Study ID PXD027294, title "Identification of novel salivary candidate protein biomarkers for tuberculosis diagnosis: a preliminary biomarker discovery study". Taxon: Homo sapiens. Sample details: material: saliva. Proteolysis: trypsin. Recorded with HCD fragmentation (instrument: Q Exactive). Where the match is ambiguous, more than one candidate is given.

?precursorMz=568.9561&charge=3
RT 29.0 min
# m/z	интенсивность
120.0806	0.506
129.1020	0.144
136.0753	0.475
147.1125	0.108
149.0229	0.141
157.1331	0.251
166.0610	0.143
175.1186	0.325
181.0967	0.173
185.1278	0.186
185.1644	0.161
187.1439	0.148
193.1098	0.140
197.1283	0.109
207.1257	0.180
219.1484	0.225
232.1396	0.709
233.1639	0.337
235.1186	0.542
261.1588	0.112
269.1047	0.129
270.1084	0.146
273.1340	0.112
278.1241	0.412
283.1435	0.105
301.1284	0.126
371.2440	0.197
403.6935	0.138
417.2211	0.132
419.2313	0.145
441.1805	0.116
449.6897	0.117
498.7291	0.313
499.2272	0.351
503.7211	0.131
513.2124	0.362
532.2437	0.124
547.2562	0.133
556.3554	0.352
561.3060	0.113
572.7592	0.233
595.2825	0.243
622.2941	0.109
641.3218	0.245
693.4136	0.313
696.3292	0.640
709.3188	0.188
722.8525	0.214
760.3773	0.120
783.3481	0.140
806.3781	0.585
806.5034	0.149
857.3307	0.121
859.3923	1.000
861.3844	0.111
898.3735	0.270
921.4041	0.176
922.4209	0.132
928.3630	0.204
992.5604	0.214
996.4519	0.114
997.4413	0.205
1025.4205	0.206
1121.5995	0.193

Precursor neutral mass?
First m/z − 1.00728, then × 3: 1703.846 Da.

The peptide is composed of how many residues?
Length: 14 residues.

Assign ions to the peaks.
175.1186 y1; 556.3554 y5; 693.4136 y6; 806.5034 y7; 992.5604 y9; 1121.5995 y10; 561.3060 y10++; 641.3218 y11++; 722.8525 y12++; 261.1588 b2; 233.1639 a2; 120.0806 immonium F; 136.0753 immonium Y

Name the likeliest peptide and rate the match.
IFYC(cam)EGELHGKPVR [99%]

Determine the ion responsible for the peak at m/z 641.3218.
Assignment for m/z 641.3218: y11++, i.e. the last 11 residues (CEGELHGKPVR), charge 2+.